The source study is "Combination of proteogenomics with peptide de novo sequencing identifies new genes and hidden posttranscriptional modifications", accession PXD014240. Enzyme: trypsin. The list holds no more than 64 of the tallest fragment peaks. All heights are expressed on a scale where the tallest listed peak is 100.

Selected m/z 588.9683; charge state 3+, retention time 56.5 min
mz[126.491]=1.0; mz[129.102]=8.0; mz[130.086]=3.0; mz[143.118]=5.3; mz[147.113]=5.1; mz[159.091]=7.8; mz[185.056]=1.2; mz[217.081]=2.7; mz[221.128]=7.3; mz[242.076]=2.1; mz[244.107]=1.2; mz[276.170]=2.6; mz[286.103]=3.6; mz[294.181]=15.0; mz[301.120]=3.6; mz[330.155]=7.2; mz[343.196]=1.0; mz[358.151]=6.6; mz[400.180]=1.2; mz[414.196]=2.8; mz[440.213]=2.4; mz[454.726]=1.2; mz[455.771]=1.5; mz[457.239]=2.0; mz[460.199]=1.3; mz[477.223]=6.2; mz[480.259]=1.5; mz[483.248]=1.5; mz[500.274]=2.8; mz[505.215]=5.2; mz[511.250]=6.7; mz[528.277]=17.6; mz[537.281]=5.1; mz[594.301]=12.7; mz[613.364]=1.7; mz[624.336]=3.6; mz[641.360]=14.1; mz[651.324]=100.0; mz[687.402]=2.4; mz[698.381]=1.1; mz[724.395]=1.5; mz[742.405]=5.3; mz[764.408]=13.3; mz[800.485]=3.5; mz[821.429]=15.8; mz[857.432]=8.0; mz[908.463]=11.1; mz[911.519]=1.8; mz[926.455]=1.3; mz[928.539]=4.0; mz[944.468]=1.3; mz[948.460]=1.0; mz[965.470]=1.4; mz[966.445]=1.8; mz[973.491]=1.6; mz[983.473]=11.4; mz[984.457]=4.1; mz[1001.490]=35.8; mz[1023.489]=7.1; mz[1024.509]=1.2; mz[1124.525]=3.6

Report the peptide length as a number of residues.
Residue count: 17.

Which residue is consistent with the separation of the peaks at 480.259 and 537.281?
The gap is 57.022, which matches glycine (G), residue mass 57.021.

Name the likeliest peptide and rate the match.
KVDNALTDSGIGGGWFK
Confidence in the match: almost certain, 99%

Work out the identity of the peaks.
129.102 [y1-18]; 130.086 [y1-17]; 147.113 [y1]; 159.091 [immonium W]; 217.081 [internal-TD]; 244.107 [internal-GW]; 276.170 [y2-18]; 294.181 [y2]; 343.196 [b3]; 358.151 [internal-GGGW]; 400.180 [internal-VDNA]; 414.196 [internal-DNAL]; 440.213 [b4-17]; 457.239 [b4]; 480.259 [y3]; 511.250 [b5-17]; 528.277 [b5]; 537.281 [y4]; 594.301 [y5]; 613.364 [a6]; 624.336 [b6-17]; 641.360 [b6]; 651.324 [y6]; 724.395 [b7-18]; 742.405 [b7]; 764.408 [y7]; 821.429 [y8]; 857.432 [b8]; 908.463 [y9]; 926.455 [b9-18]; 944.468 [b9]; 973.491 [a10]; 983.473 [b10-18]; 984.457 [b10-17]; 1001.490 [b10]; 1023.489 [y10]; 1124.525 [y11]

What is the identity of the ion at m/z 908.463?
It is y9 at m/z 908.463: the last 9 residues (SGIGGGWFK), charge 1+.

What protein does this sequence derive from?
lytic cellulose monooxygenase (C4-dehydrogenating) (SMACR_03679, A0A8S9A3A7), residues 106 to 122.

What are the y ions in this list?
y1, y2, y3, y4, y5, y6, y7, y8, y9, y10 and y11.